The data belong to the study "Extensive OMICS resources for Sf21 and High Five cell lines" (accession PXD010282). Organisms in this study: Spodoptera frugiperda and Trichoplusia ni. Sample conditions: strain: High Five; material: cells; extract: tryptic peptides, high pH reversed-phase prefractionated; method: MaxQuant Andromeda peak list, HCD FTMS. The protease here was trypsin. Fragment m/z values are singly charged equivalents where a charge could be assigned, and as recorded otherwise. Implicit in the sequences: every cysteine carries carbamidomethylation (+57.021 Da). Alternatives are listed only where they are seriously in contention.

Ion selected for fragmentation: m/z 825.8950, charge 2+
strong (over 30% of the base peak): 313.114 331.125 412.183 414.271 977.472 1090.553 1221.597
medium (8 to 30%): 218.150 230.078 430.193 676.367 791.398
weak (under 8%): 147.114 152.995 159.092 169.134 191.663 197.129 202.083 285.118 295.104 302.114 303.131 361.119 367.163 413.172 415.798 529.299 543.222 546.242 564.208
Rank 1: DNTVMIWDFDPVAK - 0.99
Mods: none | Formula: C75H111N17O23S | Monoisotopic mass: 1649.7759 Da | Intensity explained: 95% | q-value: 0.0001 | Observed mass: 1649.775 Da
Ions assigned: y4 (414.271); y8 (977.472); y10 (1221.597); b3-H2O (313.114); b4-H2O (412.183); y9 (1090.553); b3 (331.125); b2 (230.078); y7 (791.398); b4 (430.193); y6 (676.367); y2 (218.150); immonium W (159.092); y5 (529.299); b4-NH3 (413.172); MIWD internal (546.242); b5-H2O (543.222); WD internal (302.114); WDFD internal (564.208); PV-CO internal (169.134); a3 (303.131); y1 (147.114); a2 (202.083); PV internal (197.129)